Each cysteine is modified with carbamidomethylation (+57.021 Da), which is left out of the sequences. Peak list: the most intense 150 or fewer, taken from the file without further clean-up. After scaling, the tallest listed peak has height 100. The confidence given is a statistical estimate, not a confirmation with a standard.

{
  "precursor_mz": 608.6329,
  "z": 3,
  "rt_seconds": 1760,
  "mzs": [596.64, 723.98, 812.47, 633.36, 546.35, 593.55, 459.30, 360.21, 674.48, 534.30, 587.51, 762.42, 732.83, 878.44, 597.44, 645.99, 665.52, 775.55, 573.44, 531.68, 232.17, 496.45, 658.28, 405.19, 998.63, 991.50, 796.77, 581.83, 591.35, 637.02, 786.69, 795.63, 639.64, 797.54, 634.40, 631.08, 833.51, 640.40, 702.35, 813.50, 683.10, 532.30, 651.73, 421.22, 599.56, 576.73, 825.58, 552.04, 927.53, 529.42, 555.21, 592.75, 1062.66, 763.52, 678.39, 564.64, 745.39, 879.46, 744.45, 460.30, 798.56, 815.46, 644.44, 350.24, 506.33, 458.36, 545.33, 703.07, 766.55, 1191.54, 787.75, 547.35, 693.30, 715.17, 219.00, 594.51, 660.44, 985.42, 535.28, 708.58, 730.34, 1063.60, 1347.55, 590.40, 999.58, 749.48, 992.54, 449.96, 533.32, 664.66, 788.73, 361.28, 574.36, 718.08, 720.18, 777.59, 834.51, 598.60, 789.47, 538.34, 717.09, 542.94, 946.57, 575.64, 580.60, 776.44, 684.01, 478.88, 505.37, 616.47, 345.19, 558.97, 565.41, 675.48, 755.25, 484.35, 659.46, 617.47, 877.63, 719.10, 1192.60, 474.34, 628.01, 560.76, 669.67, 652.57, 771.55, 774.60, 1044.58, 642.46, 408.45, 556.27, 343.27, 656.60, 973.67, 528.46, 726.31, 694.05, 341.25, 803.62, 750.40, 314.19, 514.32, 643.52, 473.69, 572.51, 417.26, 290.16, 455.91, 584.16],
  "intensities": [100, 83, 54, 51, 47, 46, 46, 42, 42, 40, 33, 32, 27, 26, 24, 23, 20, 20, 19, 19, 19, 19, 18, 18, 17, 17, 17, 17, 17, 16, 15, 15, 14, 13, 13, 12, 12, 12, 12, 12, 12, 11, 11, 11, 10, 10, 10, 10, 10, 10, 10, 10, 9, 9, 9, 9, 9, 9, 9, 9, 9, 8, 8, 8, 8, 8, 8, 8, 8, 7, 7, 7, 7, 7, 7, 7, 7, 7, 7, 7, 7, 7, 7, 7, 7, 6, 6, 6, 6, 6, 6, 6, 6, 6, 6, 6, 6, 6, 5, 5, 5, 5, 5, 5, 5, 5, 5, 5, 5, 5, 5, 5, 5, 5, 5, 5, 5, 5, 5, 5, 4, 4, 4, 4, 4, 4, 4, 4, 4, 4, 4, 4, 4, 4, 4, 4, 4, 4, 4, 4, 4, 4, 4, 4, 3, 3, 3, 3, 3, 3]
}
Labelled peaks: 232.17 (y(2)+), 360.21 (y(3)+), 459.30 (y(4)+), 546.35 (y(5)+), 633.36 (y(6)+), 762.42 (y(7)+), 833.51 (y(8)+), 946.57 (y(9)+), 538.34 (y(10)++), 645.99 (y(13)++), 702.35 (y(14)++), 795.63 (y(16)++), 350.24 (b(3)+), 421.22 (b(4)+), 534.30 (b(5)+), 591.35 (b(6)+), 678.39 (b(7)+), 749.48 (b(8)+), 878.44 (b(9)+), 991.50 (b(10)+), 496.45 (b(10)++), 1062.66 (b(11)+), 1191.54 (b(12)+), 596.64 (b(12)++), 732.83 (b(15)++), 825.58 (b(17)++), 745.39 (y(7)-NH3+), 815.46 (y(8)-H2O+), 637.02 (y(13)-H2O++), 1044.58 (b(11)-H2O+), 587.51 (b(12)-H2O++), 674.48 (b(14)-H2O++), 723.98 (b(15)-H2O++), 506.33 (a(5)+), 361.28 (y(3)+ isotope), 460.30 (y(4)+ isotope), 535.28 (b(5)+ isotope), 547.35 (y(5)+ isotope), 634.40 (y(6)+ isotope), 750.40 (b(8)+ isotope), 763.52 (y(7)+ isotope), 834.51 (y(8)+ isotope), 879.46 (b(9)+ isotope), 992.54 (b(10)+ isotope), 1063.60 (b(11)+ isotope), 1192.60 (b(12)+ isotope)
Possible identities:
* YAN[+0.9840]AIGSAELAESSVQGR, 0.95
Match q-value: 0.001 | From protein: PspA protein (pspA, P9WHP5) | Residues: 197-214 | Measured neutral mass: 1822.877 Da

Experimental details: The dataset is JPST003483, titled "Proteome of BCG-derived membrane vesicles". The sample was prepared from Mycobacterium tuberculosis variant bovis BCG. The proteomes of membrane vesicles (extracellular vesicles) from Mycobacterium bovis BCG were compared between two culture conditions: static culture in Sauton's medium, used for vaccine production, and planktonic culture in Mueller-Hinton II broth. Two samples came from each condition. The sample: strain: BCG; material: membrane vesicles; extract: SDS-PAGE in-gel tryptic digest. Proteolysis was carried out with trypsin. Instrument for these spectra: LTQ Orbitrap Velos Pro. MS2 resolution: low (0.5 m/z tolerance).